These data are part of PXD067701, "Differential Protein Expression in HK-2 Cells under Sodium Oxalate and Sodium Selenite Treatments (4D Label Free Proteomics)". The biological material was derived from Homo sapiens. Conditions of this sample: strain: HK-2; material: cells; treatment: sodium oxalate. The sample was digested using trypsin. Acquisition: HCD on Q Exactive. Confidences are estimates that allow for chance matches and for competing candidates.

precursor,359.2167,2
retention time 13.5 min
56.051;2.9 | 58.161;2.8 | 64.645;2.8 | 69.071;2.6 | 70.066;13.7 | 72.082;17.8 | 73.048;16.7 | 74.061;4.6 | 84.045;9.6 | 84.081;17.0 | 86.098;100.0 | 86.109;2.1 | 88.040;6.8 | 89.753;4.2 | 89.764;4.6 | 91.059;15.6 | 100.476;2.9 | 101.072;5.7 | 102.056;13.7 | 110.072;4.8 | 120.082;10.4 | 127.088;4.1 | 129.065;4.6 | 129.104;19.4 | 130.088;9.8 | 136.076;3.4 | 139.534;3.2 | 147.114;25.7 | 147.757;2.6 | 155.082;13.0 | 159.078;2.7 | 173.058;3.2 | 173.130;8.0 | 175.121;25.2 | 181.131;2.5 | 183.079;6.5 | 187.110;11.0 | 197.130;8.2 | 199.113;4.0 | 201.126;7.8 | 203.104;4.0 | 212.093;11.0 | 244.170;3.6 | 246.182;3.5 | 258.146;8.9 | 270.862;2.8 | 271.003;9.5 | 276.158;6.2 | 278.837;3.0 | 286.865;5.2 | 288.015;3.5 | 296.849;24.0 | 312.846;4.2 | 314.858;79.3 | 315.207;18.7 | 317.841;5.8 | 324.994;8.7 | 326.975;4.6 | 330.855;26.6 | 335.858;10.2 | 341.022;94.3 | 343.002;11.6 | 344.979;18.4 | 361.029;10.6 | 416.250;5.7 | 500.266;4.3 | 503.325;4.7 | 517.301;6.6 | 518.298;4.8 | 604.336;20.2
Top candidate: ISTTPAK
Confidence: 0.90
Other contenders: none in contention
Calculated mass: 716.4069 Da | Precursor error: +16.7 ppm | Share of listed intensity explained: 31% | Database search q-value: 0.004 | From protein: Integrin beta-1 (ITGB1, P05556) | Measured neutral mass: 716.419 Da | Order not fixed by the main ion series: none
Explained peaks:
* 70.066 = P immonium
* 74.061 = T immonium
* 84.081 = K-NH3 immonium
* 86.098 = L/I immonium
* 129.104 = y1-H2O
* 130.088 = y1-NH3
* 147.114 = y1
* 173.130 = a2
* 201.126 = b2
* 315.207 = y3
* 416.250 = y4
* 500.266 = b5
* 517.301 = y5
* 604.336 = y6